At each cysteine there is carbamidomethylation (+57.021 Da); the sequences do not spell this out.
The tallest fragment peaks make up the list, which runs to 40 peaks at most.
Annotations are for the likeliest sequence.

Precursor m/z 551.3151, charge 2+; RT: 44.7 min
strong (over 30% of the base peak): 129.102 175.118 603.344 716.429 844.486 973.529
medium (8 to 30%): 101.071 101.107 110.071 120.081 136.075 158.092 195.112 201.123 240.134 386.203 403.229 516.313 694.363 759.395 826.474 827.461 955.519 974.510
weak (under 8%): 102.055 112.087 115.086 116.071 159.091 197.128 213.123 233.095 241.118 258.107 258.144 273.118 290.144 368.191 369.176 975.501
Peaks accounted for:
mz,ion
175.118,y(1) +R
290.144,y(2) +D
403.229,y(3) +L
516.313,y(4) +L
603.344,y(5) +S
716.429,y(6) +L
844.486,y(7) +Q
973.529,y(8) +E
258.144,b(2) +KE
386.203,b(3) +Q
158.092,y(1)-NH3
273.118,y(2)-NH3
826.474,y(7)-H2O
827.461,y(7)-NH3
955.519,y(8)-H2O
240.134,b(2)-H2O
241.118,b(2)-NH3
368.191,b(3)-H2O
369.176,b(3)-NH3
101.107,a(1)
201.123,LS internal
258.107,EQ internal
101.071,immonium Q
102.055,immonium E
112.087,immonium R-NH3
Proposed sequence: KEQLSLLDR
Confidence in the match: 0.99
Mods: none
Elemental formula: C47H84N14O16
Calculated monoisotopic mass: 1100.6190 Da
Share of listed intensity explained: 63%
Protein: Alpha-1-antichymotrypsin (SERPINA3, P01011)
Location: 144-152
Observed mass: 1100.616 Da
Order not fixed by the main ion series: none

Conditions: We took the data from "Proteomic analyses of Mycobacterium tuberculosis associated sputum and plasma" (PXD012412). The study covers Mycobacterium tuberculosis and Homo sapiens. Sample conditions: extract: FASP tryptic digest. enzyme=trypsin. Precursors were fragmented using HCD; instrument: Q Exactive.